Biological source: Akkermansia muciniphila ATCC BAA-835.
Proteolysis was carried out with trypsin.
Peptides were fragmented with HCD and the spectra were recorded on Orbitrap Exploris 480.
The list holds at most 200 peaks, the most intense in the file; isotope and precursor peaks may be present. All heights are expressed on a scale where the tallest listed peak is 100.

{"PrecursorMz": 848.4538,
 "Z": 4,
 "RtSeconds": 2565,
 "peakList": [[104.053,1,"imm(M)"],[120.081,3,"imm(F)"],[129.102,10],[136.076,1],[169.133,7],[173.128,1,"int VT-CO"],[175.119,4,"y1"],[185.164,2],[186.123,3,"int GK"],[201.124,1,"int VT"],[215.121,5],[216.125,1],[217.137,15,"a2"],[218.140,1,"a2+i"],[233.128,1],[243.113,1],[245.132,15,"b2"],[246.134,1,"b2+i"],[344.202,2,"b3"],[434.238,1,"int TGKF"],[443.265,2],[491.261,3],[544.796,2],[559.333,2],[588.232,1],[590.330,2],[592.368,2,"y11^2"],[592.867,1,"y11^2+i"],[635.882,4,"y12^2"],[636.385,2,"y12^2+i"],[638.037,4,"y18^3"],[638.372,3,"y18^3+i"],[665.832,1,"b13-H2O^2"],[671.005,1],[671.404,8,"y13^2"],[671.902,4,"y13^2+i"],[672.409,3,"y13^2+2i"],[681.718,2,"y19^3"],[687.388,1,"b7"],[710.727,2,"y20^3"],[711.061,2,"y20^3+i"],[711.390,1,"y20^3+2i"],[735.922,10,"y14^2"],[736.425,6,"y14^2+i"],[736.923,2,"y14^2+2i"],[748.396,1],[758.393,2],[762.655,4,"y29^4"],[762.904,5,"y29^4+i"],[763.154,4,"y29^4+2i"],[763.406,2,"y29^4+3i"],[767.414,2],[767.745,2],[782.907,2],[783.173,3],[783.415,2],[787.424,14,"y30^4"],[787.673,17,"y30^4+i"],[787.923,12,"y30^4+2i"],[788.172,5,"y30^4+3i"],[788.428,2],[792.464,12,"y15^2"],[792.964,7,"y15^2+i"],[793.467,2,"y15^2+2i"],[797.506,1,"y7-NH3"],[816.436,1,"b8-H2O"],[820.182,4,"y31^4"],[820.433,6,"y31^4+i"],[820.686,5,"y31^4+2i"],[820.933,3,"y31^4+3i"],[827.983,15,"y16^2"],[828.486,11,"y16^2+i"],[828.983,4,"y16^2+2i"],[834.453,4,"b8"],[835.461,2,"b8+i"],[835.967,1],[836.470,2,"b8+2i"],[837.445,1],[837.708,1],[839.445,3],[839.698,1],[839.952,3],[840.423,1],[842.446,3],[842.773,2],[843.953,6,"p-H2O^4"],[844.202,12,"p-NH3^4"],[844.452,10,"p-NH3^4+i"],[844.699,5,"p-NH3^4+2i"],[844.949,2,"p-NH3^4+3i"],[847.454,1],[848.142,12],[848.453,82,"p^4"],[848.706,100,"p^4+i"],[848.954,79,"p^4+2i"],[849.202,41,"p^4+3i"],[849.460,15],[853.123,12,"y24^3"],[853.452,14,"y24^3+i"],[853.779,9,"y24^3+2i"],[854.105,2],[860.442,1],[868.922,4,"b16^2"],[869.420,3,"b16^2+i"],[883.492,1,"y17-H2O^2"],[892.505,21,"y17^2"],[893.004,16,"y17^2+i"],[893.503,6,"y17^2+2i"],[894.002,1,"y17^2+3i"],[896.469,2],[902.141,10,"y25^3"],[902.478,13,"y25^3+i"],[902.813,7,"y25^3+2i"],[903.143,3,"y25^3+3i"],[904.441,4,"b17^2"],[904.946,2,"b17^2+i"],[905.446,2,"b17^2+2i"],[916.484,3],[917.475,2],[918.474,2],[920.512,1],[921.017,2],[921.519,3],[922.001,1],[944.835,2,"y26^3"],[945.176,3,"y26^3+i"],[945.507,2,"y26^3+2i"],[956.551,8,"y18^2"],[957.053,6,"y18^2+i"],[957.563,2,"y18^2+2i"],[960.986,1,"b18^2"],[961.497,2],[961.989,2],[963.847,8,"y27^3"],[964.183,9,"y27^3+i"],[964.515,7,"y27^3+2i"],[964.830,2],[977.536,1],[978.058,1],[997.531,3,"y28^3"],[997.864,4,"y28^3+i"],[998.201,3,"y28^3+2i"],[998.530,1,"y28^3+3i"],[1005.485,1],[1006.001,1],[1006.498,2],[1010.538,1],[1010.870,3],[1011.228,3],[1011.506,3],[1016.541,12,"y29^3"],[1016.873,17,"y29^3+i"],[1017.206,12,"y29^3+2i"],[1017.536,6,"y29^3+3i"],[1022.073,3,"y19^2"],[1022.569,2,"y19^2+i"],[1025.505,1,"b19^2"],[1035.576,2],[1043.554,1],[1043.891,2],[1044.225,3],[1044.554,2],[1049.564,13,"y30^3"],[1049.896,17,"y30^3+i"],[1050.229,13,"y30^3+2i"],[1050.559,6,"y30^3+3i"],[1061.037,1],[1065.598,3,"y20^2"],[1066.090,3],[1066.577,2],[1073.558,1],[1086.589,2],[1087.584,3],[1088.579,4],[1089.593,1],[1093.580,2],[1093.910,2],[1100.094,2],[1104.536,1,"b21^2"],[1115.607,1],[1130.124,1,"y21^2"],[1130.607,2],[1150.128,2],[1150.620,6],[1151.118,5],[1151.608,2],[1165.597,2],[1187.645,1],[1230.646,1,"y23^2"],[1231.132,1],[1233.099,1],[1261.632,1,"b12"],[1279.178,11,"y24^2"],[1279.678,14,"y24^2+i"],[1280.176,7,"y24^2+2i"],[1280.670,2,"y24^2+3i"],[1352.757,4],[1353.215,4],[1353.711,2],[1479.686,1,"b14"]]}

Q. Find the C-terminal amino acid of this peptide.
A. R, that is, arginine.

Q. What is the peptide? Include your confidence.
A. LMVGTGKFPSNESMKEALEASGAQIVTVALRR - firm